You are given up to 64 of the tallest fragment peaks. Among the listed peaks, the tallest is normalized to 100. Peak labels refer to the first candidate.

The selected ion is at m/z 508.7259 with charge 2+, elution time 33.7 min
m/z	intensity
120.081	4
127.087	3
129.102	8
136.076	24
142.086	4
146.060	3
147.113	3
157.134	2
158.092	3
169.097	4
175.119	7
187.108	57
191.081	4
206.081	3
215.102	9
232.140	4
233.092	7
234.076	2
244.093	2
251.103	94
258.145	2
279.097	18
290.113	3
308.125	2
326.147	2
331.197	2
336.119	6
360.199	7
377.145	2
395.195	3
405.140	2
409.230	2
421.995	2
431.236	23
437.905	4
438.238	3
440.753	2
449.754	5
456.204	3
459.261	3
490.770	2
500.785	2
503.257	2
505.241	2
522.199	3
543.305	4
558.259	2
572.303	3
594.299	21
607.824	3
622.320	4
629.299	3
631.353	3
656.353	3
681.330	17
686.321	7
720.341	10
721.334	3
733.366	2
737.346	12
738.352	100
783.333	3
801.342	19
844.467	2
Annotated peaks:
738.352: y7
251.103: a2
136.076: Y immonium
431.236: y4
594.299: y5
279.097: b2
681.330: y6
720.341: y7-18
175.119: y1
360.199: y3
336.119: b3
232.140: y2
158.092: y1-17
308.125: a3
405.140: b4-18
Possible sequences:
1. DYGSYAQGR: 99%
Modifications: none
Elemental formula: C43H61N13O16
Calculated mass: 1015.4359 Da
Intensity explained: 59%
Backbone bonds with an ion: 7 of 8
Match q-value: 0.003
Neutral mass: 1015.437 Da
Order not shown by the fragments: D1-Y2

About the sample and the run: The proteins underwent trypsin digestion. The instrument was Q Exactive HF.